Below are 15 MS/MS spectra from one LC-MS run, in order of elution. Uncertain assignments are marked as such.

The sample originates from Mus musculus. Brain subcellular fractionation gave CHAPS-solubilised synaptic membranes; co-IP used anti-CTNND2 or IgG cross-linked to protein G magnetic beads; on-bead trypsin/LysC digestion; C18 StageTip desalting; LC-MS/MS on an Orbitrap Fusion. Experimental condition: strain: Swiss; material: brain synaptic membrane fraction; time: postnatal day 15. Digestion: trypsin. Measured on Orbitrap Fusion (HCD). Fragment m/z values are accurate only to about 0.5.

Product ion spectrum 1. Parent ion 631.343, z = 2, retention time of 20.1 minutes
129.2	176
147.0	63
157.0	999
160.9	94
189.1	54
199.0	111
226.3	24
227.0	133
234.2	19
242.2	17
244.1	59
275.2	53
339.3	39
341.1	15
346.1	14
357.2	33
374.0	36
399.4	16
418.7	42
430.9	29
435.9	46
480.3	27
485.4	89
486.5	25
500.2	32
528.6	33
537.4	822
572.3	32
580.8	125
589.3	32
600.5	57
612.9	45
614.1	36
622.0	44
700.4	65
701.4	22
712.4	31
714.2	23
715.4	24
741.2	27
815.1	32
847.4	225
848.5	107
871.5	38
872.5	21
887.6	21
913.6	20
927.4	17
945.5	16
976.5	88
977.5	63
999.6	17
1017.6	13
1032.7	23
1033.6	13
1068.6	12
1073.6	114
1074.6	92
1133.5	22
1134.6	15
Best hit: unassigned

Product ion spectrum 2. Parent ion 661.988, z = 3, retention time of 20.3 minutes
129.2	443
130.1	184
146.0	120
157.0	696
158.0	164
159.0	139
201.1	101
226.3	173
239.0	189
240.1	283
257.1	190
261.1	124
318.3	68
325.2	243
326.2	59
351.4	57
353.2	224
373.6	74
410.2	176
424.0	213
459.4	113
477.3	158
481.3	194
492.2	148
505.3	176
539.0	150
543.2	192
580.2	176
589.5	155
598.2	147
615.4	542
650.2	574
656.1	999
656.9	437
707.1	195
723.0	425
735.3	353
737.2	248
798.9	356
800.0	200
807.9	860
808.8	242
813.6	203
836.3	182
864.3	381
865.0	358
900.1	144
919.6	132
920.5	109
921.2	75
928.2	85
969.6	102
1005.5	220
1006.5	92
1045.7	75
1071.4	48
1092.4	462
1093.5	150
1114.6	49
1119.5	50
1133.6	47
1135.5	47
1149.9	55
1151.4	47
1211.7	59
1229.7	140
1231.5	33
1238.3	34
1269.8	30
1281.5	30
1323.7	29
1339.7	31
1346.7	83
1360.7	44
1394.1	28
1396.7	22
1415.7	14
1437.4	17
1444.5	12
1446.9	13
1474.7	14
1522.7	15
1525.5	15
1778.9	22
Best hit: QQIGLSQHSGNVENSTER
Reliability: 0.98
Modifications: none; Organism: Mus musculus; Order not fixed by the main ion series: G4-L5, S6-Q7, G10-V12, E13-N14, S15-R18
Peak assignments: {"129.2": "b2++", "157.0": "y1-H2O", "239.0": "b2-H2O", "240.1": "b2-NH3", "257.1": "b2", "353.2": "b3-NH3", "410.2": "b4-NH3", "481.3": "b9-H2O++", "492.2": "y4", "615.4": "y11++", "656.1": "precursor-H2O+++", "723.0": "y13++", "735.3": "y6", "798.9": "y15-H2O++", "807.9": "y15++", "864.3": "y16++", "919.6": "y17-H2O++", "1005.5": "y9", "1006.5": "y9 iso1", "1092.4": "y10", "1093.5": "y10 iso1", "1133.6": "b11-NH3", "1211.7": "y11-H2O", "1229.7": "y11", "1231.5": "b12-H2O", "1339.7": "y12-H2O", "1360.7": "b13-H2O", "1444.5": "y13", "1474.7": "b14-H2O"}

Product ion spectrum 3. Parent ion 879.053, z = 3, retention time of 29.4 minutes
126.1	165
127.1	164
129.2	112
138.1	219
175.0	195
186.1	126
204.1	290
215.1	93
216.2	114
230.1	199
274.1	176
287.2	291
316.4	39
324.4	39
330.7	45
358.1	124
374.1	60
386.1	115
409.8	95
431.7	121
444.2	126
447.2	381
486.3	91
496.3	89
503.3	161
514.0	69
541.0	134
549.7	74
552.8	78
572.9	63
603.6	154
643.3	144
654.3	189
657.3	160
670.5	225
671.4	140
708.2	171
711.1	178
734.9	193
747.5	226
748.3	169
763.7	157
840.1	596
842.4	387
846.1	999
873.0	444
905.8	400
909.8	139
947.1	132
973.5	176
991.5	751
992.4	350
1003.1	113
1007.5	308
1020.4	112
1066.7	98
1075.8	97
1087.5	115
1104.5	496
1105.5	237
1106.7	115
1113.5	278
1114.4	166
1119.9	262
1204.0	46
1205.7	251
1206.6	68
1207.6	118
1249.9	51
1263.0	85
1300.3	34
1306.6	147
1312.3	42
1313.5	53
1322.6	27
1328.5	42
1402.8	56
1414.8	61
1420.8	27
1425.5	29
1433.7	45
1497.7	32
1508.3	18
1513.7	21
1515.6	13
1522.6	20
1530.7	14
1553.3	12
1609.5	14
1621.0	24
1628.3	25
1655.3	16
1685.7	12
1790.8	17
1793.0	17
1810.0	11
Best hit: unassigned

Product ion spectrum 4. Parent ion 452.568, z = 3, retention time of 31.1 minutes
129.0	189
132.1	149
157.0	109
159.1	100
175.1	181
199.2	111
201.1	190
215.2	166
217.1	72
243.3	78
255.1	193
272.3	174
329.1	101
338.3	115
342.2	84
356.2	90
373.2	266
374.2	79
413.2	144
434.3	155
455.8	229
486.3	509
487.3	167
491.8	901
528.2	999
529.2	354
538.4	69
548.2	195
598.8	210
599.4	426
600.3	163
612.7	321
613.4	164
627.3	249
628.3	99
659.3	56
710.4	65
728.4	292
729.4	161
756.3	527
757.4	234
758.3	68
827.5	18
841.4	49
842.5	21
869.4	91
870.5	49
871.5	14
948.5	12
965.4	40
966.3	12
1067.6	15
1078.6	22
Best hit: none found

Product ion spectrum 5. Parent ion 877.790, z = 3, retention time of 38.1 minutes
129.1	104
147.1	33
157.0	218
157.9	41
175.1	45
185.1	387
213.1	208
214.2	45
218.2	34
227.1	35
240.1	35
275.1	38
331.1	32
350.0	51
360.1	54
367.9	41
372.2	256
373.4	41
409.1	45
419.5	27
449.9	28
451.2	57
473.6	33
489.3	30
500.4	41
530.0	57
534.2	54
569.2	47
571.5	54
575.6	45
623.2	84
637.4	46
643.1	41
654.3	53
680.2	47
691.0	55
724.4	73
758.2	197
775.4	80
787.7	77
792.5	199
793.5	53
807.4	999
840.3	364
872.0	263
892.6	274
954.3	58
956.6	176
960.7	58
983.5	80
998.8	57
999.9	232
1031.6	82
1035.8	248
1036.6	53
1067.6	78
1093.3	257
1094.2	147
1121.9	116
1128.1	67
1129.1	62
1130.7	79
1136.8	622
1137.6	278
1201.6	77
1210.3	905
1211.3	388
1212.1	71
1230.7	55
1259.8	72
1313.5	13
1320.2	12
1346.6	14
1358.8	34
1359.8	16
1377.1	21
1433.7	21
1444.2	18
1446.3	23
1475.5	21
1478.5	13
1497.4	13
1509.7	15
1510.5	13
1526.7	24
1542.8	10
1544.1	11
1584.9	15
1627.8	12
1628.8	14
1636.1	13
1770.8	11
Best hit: IVFSDASKEAGPRPPGSGPGPGPTPGAK
Reliability: 0.99
Modifications: none; Organism: Mus musculus; Order not fixed by the main ion series: P12-R13, P14-G20, P21-T24
Peak assignments: {"129.1": "y1-H2O", "147.1": "y1", "185.1": "a2", "213.1": "b2", "218.2": "y2", "275.1": "y3", "360.1": "b3", "372.2": "y4", "373.4": "y4 iso1", "489.3": "b9++", "637.4": "y15++", "724.4": "y8", "758.2": "y25+++", "792.5": "y18++", "807.4": "y26+++", "840.3": "y27+++", "872.0": "precursor-H2O+++", "892.6": "y20++", "956.6": "y21++", "999.9": "y22++", "1031.6": "b22++ or b10-NH3", "1035.8": "y23++", "1093.3": "y24++", "1121.9": "b24-H2O++ or b24-NH3++", "1130.7": "b24++", "1136.8": "y25++", "1210.3": "y26++", "1259.8": "y27++", "1358.8": "b13", "1359.8": "b13 iso1", "1526.7": "y17"}

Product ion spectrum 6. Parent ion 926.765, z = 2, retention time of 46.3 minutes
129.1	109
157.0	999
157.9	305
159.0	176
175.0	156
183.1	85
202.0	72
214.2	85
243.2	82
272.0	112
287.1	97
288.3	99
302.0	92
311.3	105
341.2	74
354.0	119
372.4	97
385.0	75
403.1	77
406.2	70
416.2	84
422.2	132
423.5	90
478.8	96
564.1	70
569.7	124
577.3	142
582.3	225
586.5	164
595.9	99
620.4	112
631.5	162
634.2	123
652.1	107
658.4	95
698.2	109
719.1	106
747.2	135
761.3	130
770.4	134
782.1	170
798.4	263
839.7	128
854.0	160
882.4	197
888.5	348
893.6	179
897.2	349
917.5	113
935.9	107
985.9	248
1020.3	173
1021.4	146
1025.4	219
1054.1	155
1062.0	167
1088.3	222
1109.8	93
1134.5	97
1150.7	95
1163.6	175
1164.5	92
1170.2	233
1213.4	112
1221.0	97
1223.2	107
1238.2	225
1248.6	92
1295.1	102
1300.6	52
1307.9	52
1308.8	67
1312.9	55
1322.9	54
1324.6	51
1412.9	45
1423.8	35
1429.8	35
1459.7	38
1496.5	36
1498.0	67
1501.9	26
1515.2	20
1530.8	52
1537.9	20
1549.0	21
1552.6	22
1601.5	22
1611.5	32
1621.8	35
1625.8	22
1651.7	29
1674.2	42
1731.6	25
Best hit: not identified

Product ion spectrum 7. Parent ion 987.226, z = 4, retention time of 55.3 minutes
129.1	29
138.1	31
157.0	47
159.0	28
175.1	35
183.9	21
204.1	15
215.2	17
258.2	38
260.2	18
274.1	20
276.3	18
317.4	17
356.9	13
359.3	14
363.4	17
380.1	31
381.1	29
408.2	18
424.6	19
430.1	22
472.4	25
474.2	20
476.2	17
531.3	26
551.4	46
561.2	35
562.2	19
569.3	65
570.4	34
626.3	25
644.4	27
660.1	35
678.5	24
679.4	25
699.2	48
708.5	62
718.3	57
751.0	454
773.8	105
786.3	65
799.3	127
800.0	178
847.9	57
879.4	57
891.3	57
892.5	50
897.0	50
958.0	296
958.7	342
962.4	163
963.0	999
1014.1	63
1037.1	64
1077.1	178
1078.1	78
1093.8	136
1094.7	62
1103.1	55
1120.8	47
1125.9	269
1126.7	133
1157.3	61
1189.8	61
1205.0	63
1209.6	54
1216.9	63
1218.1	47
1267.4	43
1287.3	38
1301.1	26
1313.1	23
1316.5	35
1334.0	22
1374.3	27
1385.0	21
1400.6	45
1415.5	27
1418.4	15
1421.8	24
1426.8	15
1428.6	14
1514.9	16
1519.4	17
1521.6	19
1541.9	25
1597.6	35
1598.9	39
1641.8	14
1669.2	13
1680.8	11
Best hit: VPEGAPFTEDDEKVMQMYLPFCGIAISNAQLFAASR
Reliability: 0.40
Other possibilities: something else [0.60]
Peak assignments: {"175.1": "y1", "708.5": "b13++", "799.3": "b8", "1216.9": "y22++", "1415.5": "b13"}

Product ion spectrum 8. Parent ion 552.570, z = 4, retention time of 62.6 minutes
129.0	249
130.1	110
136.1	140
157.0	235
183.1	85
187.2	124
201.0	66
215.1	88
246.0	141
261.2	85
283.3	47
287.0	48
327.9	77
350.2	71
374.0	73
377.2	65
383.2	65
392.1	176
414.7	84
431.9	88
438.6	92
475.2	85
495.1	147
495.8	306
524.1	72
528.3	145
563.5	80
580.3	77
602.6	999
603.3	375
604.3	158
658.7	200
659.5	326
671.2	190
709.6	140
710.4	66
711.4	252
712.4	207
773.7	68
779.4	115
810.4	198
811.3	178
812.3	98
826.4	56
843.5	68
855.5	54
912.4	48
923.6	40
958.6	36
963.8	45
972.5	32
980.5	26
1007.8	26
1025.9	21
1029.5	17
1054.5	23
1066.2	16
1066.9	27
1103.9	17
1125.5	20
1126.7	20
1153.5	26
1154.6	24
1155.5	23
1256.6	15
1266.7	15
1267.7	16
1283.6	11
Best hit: FRYGGTAQSLTLKLPVTINK
Reliability: 0.90
Modifications: none; Organism: Mus musculus; Order not fixed by the main ion series: F1-G4, G5-A7, Q8-L10, T11-L12, K13-L14, P15-V16, T17-I18, N19-K20
Peak assignments: {"129.0": "y1-H2O", "136.1": "imm(Y)", "261.2": "y2", "377.2": "b7++", "475.2": "y4", "524.1": "b4", "671.2": "y6", "912.4": "y8", "1007.8": "y9-H2O", "1126.7": "y10"}

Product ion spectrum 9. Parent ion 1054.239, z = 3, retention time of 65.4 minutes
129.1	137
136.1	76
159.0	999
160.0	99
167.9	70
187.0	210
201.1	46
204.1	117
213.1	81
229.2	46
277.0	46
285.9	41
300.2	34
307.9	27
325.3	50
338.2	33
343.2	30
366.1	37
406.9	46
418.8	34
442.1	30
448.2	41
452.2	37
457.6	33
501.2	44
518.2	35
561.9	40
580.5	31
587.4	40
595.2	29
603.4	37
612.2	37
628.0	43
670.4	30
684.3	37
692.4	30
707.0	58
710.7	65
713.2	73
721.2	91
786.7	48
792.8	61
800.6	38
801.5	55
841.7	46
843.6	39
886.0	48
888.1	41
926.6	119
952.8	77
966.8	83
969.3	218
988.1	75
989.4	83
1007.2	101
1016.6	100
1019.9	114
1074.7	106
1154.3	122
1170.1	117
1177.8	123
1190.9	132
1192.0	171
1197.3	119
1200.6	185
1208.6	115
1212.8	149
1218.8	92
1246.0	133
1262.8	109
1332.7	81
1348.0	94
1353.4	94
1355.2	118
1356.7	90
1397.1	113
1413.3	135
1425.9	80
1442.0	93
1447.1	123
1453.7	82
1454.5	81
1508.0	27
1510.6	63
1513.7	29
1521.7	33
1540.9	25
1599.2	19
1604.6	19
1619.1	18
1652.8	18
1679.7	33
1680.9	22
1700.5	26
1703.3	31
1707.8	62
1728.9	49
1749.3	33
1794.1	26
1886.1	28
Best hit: not identified

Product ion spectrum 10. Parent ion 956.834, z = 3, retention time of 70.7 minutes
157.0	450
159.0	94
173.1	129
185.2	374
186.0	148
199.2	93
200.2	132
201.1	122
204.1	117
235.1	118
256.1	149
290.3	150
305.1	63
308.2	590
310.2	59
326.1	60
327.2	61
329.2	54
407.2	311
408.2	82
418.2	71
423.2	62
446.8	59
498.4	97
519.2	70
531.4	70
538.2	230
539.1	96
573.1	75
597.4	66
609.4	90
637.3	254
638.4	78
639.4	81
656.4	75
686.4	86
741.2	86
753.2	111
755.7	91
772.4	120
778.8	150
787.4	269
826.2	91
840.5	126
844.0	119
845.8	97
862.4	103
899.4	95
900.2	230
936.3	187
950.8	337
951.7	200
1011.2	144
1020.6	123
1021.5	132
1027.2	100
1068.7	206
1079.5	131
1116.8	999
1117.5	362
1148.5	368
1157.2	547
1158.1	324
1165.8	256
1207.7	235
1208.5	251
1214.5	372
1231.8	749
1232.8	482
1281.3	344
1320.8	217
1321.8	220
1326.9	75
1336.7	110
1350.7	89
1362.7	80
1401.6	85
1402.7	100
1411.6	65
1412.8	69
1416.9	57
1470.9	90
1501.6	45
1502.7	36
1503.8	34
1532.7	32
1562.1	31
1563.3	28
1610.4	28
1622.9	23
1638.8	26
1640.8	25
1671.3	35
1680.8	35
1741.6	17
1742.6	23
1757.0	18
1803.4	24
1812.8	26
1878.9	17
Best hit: GLHVMVPDIVQMHIETLEAVHRESK
Reliability: 0.99
Modifications: none; Organism: Mus musculus; Order not fixed by the main ion series: G1-H3, P7-V10, I14-T16, L17-E18, A19-V20, R22-K25
Peak assignments: {"204.1": "b4++", "290.3": "b3-H2O", "308.2": "b3", "407.2": "b4", "408.2": "b4 iso1", "519.2": "y4", "531.4": "b10++", "538.2": "b5", "539.1": "b5 iso1", "609.4": "a6", "637.3": "b6", "656.4": "y5", "826.2": "y7", "840.5": "y14++", "950.8": "precursor-H2O+++", "1068.7": "y9", "1116.8": "y19++", "1157.2": "y20-H2O++", "1231.8": "y21++", "1281.3": "y22++", "1320.8": "b12", "1321.8": "b12 iso1", "1411.6": "y12", "1412.8": "y12 iso1"}

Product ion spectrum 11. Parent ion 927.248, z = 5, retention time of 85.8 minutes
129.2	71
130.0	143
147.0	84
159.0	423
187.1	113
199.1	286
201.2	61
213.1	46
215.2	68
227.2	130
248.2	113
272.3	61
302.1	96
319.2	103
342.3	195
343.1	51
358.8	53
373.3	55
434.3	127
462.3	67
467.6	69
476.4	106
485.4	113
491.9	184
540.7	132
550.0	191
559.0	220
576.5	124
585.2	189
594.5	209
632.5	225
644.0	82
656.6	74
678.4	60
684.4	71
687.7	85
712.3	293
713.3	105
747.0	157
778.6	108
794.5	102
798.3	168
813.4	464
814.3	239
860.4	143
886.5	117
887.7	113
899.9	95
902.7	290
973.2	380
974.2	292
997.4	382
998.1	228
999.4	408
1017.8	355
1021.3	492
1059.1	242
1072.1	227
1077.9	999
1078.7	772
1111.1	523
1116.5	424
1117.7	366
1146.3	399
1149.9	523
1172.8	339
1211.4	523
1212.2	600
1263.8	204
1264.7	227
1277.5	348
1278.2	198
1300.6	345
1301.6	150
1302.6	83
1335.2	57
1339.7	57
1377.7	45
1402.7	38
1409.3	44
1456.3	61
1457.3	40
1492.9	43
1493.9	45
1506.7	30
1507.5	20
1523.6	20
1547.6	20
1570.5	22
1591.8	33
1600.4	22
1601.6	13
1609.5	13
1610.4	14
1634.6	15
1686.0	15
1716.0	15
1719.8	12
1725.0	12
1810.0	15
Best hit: not identified

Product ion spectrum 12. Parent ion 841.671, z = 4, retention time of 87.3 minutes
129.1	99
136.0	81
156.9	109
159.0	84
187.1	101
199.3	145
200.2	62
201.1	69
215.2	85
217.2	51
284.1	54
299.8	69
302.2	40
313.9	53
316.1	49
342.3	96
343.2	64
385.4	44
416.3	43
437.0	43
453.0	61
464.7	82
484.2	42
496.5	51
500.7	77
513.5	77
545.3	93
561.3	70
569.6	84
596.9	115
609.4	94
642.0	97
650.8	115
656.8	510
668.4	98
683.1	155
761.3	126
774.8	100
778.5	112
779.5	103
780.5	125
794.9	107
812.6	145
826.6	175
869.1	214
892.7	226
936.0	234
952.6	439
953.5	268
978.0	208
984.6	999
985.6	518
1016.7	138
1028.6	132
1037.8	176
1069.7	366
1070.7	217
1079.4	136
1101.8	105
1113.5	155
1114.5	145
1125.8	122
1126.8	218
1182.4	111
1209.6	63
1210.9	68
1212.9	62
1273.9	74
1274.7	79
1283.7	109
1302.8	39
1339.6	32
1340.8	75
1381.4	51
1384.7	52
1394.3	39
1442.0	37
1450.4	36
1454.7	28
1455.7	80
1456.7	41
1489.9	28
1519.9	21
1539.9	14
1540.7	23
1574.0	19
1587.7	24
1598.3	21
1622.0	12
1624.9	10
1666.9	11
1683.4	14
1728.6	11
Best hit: TLSPSEEAQGLLGLPSMAAEVEAPRDHLAAM(ox)R
Reliability: 0.50
Other possibilities: TLSPSEEAQGLLGLPSM(ox)AAEVEAPRDHLAAMR [0.50]
Same sequence; the site is what is uncertain.
Organism: Mus musculus
Peak assignments for the first candidate: {"187.1": "a2", "215.2": "b2", "284.1": "b3-H2O", "302.2": "b3", "642.0": "y11++", "656.8": "y18+++", "892.7": "y16++", "936.0": "y17++", "984.6": "y18++", "1069.7": "y20++", "1113.5": "b11", "1209.6": "b12-NH3", "1283.7": "b13", "1394.3": "b27++"}

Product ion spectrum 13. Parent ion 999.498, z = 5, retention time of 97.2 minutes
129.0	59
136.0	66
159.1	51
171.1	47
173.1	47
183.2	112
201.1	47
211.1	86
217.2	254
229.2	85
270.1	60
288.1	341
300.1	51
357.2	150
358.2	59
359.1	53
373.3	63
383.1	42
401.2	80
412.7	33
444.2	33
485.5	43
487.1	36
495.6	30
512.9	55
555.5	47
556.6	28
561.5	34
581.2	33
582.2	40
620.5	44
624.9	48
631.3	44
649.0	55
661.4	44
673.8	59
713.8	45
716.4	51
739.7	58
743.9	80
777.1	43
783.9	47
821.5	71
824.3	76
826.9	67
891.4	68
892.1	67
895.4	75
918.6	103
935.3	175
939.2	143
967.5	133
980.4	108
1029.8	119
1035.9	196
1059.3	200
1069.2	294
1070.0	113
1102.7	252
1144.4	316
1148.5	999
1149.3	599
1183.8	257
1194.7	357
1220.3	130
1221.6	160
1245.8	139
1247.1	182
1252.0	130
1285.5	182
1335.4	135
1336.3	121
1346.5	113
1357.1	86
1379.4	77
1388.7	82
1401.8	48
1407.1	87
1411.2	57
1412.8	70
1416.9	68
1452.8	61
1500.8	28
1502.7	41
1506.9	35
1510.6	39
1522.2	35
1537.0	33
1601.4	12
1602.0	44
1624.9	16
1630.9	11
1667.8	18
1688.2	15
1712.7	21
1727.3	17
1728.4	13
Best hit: no confident match

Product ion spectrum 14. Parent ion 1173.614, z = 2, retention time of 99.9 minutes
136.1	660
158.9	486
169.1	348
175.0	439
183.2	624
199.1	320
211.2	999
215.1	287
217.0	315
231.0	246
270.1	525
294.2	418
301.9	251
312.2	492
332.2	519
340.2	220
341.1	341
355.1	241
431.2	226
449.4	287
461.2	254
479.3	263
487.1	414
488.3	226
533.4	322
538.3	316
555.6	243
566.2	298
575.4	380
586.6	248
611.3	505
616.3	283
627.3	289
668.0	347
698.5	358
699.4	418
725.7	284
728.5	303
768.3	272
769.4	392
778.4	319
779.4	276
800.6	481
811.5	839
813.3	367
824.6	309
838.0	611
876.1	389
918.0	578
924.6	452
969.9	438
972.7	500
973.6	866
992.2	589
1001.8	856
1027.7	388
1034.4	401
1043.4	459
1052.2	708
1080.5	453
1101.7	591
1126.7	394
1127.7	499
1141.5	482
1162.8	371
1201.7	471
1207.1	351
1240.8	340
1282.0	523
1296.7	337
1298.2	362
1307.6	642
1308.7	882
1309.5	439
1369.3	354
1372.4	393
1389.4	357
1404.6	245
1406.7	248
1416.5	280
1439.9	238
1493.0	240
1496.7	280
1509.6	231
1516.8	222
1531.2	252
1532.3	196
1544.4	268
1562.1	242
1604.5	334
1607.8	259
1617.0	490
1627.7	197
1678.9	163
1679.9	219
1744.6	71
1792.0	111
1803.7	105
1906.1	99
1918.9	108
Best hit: unassigned

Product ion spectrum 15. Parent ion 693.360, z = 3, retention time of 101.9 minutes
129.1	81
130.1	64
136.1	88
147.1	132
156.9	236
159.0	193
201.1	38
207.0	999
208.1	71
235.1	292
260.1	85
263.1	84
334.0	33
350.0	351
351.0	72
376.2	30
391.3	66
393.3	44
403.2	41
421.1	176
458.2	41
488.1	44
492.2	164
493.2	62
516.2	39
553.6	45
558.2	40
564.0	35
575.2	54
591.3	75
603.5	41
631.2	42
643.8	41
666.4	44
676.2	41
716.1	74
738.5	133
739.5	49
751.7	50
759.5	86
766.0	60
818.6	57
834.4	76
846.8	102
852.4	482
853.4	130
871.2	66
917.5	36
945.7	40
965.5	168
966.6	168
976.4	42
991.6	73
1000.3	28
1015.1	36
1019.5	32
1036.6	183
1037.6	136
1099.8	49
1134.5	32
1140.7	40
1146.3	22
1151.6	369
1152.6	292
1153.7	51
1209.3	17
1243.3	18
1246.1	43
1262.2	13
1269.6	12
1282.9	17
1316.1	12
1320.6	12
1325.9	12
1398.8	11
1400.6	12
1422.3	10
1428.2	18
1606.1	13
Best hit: not identified